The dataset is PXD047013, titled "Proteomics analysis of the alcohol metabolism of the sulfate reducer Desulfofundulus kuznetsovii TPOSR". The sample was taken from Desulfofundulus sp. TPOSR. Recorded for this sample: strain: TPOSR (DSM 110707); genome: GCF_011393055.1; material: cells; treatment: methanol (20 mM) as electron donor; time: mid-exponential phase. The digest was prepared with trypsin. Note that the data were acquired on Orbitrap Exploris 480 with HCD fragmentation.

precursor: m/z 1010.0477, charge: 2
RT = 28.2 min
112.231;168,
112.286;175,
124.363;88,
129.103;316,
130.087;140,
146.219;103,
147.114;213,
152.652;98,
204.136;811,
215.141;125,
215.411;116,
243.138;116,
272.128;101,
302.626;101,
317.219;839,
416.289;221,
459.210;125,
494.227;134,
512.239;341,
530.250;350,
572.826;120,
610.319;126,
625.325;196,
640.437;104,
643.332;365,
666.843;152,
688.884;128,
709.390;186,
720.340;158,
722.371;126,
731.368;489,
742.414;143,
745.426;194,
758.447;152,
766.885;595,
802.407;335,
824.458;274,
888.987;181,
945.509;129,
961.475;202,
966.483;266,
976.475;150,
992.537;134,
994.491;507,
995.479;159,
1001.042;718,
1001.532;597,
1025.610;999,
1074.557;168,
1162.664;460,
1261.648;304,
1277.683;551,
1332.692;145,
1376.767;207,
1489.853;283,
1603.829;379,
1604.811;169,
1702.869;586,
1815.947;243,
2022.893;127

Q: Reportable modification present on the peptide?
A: The answer is no.

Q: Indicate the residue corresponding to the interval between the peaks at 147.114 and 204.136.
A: gap=57.022; residue=glycine (G); residue mass=57.021

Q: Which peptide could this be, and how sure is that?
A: EIESALVDHPAVAEAAVIGK, confident, 99%

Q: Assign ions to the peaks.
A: 129.10 -> y1-H2O, 130.09 -> y1-NH3, 147.11 -> y1, 204.14 -> y2, 215.14 -> a2, 243.14 -> b2, 272.13 -> internal AEA, 317.22 -> y3, 416.29 -> y4, 459.21 -> b4, 512.24 -> b5-H2O, 530.25 -> b5, 572.83 -> y12-H2O(2+), 625.33 -> b6-H2O, 643.33 -> b6, 666.84 -> b13(2+), 688.88 -> y14(2+), 722.37 -> b14-H2O(2+), 731.37 -> b14(2+), 742.41 -> b7, 745.43 -> y15(2+), 758.45 -> y8, 766.89 -> b15(2+), 802.41 -> b16(2+), 824.46 -> y17(2+), 888.99 -> y18(2+), 945.51 -> y19(2+), 976.48 -> b9-H2O, 994.49 -> b9, 1001.04 -> parent-H2O(2+), 1001.53 -> parent-NH3(2+), 1025.61 -> y11, 1162.66 -> y12, 1261.65 -> b12, 1277.68 -> y13, 1332.69 -> b13, 1376.77 -> y14, 1489.85 -> y15, 1603.83 -> b16, 1702.87 -> b17, 1815.95 -> b18

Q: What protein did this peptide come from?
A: Acetyl-coenzyme A synthetase (acsA, A0A1M6ANU2, Desulfofundulus thermosubterraneus), residues 534 to 553.

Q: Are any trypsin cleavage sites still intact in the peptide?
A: The peptide contains none.

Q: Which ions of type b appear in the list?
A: b2, b4, b5, b6, b7, b9, b12, b13, b14, b15, b16, b17 and b18.

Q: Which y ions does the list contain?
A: y1, y2, y3, y4, y8, y11, y12, y13, y14, y15, y17, y18 and y19.